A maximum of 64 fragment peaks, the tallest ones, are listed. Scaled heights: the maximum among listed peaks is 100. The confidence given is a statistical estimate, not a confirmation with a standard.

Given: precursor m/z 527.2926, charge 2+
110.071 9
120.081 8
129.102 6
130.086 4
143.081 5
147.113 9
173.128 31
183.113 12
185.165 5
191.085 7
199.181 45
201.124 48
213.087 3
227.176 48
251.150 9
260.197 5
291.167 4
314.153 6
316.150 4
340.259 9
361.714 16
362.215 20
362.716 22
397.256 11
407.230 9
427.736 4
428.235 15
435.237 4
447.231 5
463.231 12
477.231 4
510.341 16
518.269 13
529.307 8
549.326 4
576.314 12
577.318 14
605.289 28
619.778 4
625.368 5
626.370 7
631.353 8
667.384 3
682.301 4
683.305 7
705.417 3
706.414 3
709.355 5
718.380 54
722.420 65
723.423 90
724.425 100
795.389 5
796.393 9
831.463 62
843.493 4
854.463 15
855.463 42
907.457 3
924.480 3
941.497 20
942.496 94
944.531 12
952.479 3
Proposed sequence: ISMPDLHLK
Match probability: 99%
Other contenders: none
Chemical formula: C47H80N12O13S | Error: +1.7 ppm | Intensity explained: 24% | Bonds covered: 7 of 8 | Protein match: AHNAK nucleoprotein (Ahnak, E9Q616) | Taxon: Mus musculus
Annotation: immonium H = 110.071, y(1)-H2O = 129.102, y(1)-NH3 = 130.086, y(1) = 147.113, a(2) = 173.128, b(2)-H2O = 183.113, b(2) = 201.124, y(2) = 260.197, b(3)-H2O = 314.153, y(6) 2+ = 361.714, y(3) = 397.256, internal-PDLH = 463.231, y(4) = 510.341, internal-PDLHL = 576.314, y(5) = 625.368, y(6) = 722.420

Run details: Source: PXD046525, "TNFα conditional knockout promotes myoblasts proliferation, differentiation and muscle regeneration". This sample is of Mus musculus origin. Experimental condition: material: primary myoblasts; genotype: floxed control (Tnf flox); time: 2 days differentiation; extract: nuclear protein fraction. The proteins had been digested by trypsin. Fragmentation by HCD; spectra measured on Orbitrap Exploris 480.